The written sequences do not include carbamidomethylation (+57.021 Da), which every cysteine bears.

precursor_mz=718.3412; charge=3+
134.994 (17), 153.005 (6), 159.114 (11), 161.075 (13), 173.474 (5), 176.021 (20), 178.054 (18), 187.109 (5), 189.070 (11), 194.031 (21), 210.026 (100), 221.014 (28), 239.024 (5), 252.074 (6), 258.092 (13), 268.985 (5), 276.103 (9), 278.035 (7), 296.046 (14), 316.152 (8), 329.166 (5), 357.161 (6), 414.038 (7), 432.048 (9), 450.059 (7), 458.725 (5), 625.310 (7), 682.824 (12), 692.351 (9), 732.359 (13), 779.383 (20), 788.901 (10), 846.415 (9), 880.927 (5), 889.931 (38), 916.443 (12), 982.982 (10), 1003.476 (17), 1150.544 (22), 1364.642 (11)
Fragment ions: 159.114 = int(SV-CO), 161.075 = a2, 187.109 = int(SV), 189.070 = b2, 258.092 = b3-H2O, 276.103 = b3, 316.152 = int(SDL), 357.161 = b4-H2O, 458.725 = y9²⁺, 625.310 = y12²⁺, 682.824 = y13²⁺, 692.351 = y7, 732.359 = y14²⁺, 779.383 = y8, 788.901 = y15²⁺, 846.415 = y16²⁺, 880.927 = y17-H2O²⁺, 889.931 = y17²⁺, 916.443 = y9, 982.982 = y19²⁺, 1003.476 = b10, 1150.544 = b11, 1364.642 = y13
Assignment: GMSVSDLVDVFSHSGAFNAGR (99%)
PTMs: none
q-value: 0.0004
Protein: Deoxyhypusine synthase-like protein (dys-1, Q1Q3T5)
Protein's organism: Kuenenia stuttgartiensis

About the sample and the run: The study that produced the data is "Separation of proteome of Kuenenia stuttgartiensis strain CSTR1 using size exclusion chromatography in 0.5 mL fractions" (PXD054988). The sample under study is from Candidatus Kuenenia stuttgartensis. Experimental condition: run type: fraction series; strain: CSTR1; material: cell extract; extract: size exclusion fraction F4 (0.5 mL); fraction: F4. Proteolytic enzyme: trypsin. For these measurements the instrument was Orbitrap Fusion and fragmentation was done by HCD.